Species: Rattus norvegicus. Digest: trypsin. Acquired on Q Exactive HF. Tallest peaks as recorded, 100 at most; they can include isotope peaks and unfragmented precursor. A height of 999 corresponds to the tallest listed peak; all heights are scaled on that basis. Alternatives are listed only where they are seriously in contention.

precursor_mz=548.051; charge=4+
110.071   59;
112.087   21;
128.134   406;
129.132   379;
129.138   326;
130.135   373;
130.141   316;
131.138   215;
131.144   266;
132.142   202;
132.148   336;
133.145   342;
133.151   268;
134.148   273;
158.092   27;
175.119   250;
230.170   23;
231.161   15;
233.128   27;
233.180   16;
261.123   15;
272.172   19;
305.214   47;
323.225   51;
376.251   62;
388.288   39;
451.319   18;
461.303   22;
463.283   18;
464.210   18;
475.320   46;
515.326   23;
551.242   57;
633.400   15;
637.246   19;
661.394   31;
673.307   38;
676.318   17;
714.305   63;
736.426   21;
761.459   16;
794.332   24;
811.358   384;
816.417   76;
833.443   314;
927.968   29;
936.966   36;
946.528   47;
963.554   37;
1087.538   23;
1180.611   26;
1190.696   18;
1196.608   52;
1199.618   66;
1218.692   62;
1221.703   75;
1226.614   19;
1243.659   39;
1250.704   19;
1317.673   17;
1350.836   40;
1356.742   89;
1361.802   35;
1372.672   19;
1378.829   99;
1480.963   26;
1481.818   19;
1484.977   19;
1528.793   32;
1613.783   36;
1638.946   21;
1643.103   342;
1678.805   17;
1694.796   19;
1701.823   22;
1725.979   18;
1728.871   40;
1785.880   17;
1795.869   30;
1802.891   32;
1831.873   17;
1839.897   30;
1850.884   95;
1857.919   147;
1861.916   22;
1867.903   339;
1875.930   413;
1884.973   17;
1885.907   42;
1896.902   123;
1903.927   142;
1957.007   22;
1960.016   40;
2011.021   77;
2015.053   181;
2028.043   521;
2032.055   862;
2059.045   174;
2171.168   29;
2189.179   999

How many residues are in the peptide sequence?
Residues: 14.

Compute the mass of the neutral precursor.
2188.175 Da, from (m/z − 1.00728) × 4.

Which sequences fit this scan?
(tmtpro)-RAEGDIK(tmtpro)PYSSSDR
Reliability: 0.99

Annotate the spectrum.
  2189.179 precursor
  128.134 reporter ion
  811.358 y7
  129.132 reporter ion
  130.135 reporter ion
  133.145 reporter ion
  132.148 reporter ion
  129.138 reporter ion
  130.141 reporter ion
  833.443 b5
  134.148 reporter ion
  133.151 reporter ion
  131.144 reporter ion
  175.119 y1
  131.138 reporter ion
  132.142 reporter ion
  2015.053 b13
  1378.829 b7
  1356.742 y9
  816.417 b5-NH3
  714.305 y6
  551.242 y5
  305.214 intact tag
  946.528 b6
  1728.871 y13
  1350.836 a7
  1243.659 y8
  1361.802 b7-NH3
  1528.793 y11
  661.394 b3
  158.092 y1-NH3
  794.332 y7-NH3
  515.326 b2-NH3
  1638.946 b9
  112.087 immonium R-NH3
  637.246 int. PYSSSD
  1725.979 b10
  464.210 y4
  231.161 b1++
  633.400 a3

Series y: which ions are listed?
y1, y4, y5, y6, y7, y8, y9, y11 and y13.

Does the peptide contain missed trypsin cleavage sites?
Missed after R1; count 1.